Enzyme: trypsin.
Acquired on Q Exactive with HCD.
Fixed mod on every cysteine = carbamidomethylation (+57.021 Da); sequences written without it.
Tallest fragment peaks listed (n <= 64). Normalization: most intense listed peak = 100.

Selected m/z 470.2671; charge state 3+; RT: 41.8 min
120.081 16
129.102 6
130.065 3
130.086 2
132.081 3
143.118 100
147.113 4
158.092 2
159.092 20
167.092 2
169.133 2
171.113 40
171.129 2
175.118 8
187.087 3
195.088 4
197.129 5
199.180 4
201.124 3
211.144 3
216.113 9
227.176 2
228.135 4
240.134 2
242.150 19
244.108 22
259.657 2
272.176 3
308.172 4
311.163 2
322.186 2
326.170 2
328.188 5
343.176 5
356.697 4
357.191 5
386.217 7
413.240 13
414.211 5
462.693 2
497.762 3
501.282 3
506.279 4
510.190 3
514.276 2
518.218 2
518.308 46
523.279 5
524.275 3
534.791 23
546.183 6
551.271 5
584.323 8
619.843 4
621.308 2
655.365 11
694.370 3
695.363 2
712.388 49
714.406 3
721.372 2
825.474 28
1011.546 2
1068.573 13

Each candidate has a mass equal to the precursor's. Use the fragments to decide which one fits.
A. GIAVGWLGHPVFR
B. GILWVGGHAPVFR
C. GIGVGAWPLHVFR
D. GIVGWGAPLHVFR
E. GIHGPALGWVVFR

A. For the b and y ions, the match counts are 18 for A, 6 for B, 5 for C, 4 for D and 5 for E.

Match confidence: 99%
Annotated peaks: immonium F at 120.081; a2 at 143.118; y1-NH3 at 158.092; immonium W at 159.092; int. GH-CO at 167.092; int. PV-CO at 169.133; b2 at 171.113; y1 at 175.118; int. GH at 195.088; int. PV at 197.129; int. GW-CO at 216.113; int. AVG at 228.135; b3 at 242.150; int. GW at 244.108; y4^2 at 259.657; int. LGH at 308.172; y2 at 322.186; y5^2 at 328.188; int. VGW at 343.176; y6^2 at 356.697; int. GWL at 357.191; y7^2 at 413.240; int. AVGW at 414.211; y8-NH3^2 at 497.762; y4-NH3 at 501.282; y8^2 at 506.279; y4 at 518.308; y9^2 at 534.791; b6 at 584.323; y11^2 at 619.843; y5 at 655.365; y6-NH3 at 695.363; y6 at 712.388; y7 at 825.474; y8 at 1011.546; y9 at 1068.573